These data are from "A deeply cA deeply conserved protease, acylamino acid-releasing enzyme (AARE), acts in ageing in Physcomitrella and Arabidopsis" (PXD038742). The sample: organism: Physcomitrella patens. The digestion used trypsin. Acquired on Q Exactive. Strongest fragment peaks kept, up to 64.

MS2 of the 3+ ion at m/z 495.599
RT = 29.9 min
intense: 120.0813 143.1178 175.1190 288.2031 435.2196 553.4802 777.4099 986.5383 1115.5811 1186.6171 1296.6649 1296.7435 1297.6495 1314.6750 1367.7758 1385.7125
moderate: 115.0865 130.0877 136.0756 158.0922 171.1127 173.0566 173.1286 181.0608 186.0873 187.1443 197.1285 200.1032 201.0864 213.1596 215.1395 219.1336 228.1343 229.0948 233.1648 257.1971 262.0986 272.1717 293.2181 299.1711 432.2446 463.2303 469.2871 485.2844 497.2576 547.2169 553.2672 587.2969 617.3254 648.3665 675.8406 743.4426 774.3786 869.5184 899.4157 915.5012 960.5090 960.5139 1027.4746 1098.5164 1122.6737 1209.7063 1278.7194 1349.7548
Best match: VAQAEAAARAEELR, 0.99
Modifications: none; Calculated monoisotopic mass: 1483.7743 Da; Explained intensity: 47%; Cleavages seen: 9 of 13; Residues whose order the peaks leave open: A7-R9, A10-E12
Peaks accounted for:
mz,ion
143.1178,a2
158.0922,y1-NH3
171.1127,b2
175.1190,y1
200.1032,AQ internal
201.0864,AE internal
288.2031,y2
299.1711,b3
553.2672,b6-NH3
617.3254,y5
915.5012,y8
986.5383,y9
1115.5811,y10
1186.6171,y11
1296.6649,y12-H2O
1297.6495,y12-NH3
1314.6750,y12
1385.7125,y13